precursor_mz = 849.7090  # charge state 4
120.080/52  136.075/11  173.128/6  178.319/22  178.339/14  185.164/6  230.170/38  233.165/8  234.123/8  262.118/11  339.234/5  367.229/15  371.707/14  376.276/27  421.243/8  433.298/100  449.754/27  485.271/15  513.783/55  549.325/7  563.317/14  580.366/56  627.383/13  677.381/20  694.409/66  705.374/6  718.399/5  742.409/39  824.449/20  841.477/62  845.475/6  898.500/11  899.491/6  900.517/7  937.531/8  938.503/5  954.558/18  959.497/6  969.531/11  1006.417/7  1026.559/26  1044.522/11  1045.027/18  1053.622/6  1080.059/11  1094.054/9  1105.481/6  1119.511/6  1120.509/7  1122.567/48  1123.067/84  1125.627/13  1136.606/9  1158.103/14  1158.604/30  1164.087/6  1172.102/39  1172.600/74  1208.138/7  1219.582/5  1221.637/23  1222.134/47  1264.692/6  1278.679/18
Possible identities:
- [+229.1629]-HFIDVGAGVIDEDYRGNVGVVLFNFGK[+229.1629] | near certain
Explained intensity: 81% | Protein match: Deoxyuridine 5'-triphosphate nucleotidohydrolase, mitochondrial (DUT, P33316) | Observed mass: 3394.807 Da | Residues whose order the peaks leave open: F2-I3, I10-N17, L22-F23
Matched peaks:
| m/z | ion |
|---|---|
| 120.080 | imm(F) |
| 136.075 | imm(Y) |
| 230.170 | cleaved tag |
| 234.123 | int. FN-CO |
| 262.118 | int. FN |
| 339.234 | a1 |
| 367.229 | b1 |
| 371.707 | b4++ |
| 376.276 | y1 |
| 421.243 | b5++ |
| 433.298 | y2 |
| 449.754 | b6++ |
| 485.271 | b7++ |
| 513.783 | b8++ |
| 563.317 | b9++ |
| 580.366 | y3 |
| 627.383 | b3 |
| 694.409 | y4 |
| 742.409 | b4 |
| 824.449 | y5-NH3 |
| 841.477 | b5 |
| 898.500 | b6 |
| 937.531 | y6-NH3 |
| 954.558 | y6 |
| 969.531 | b7 |
| 1026.559 | b8 |
| 1044.522 | b17++ |
| 1045.027 | b17++ iso1 |
| 1053.622 | y7 |
| 1094.054 | b18++ |
| 1122.567 | b19++ |
| 1123.067 | b19++ iso1 |
| 1125.627 | b9 |
| 1172.102 | b20++ |
| 1172.600 | b20++ iso1 |
| 1221.637 | b21++ |
| 1222.134 | b21++ iso1 |

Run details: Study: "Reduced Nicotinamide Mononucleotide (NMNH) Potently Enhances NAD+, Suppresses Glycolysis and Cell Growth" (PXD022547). Species: Homo sapiens. Proteolytic enzyme: trypsin. Run on Orbitrap Fusion Lumos, fragmented with HCD.